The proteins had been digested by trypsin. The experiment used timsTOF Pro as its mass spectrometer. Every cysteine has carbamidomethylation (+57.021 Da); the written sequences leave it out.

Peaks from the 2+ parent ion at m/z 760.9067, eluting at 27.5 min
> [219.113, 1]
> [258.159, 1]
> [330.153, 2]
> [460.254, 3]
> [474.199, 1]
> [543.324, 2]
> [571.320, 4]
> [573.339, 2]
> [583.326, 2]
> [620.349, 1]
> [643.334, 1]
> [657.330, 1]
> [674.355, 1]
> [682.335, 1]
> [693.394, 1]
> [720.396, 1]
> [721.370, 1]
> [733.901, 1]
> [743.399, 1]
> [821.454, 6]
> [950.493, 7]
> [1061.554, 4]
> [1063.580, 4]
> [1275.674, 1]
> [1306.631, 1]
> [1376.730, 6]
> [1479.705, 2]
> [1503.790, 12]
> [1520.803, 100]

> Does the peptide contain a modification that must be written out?
No reportable modification.

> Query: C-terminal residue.
K (lysine).

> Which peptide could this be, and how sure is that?
GSGQKLETFINQAK (prob. 0.99)

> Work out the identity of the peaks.
precursor at 1520.803; y8 at 950.493; y7 at 821.454; y12 at 1376.730; b6 at 571.320; b10 at 1061.554; y9 at 1063.580; y4 at 460.254; a6 at 543.324; y5 at 573.339; b12-H2O(2+) at 643.334; y6 at 720.396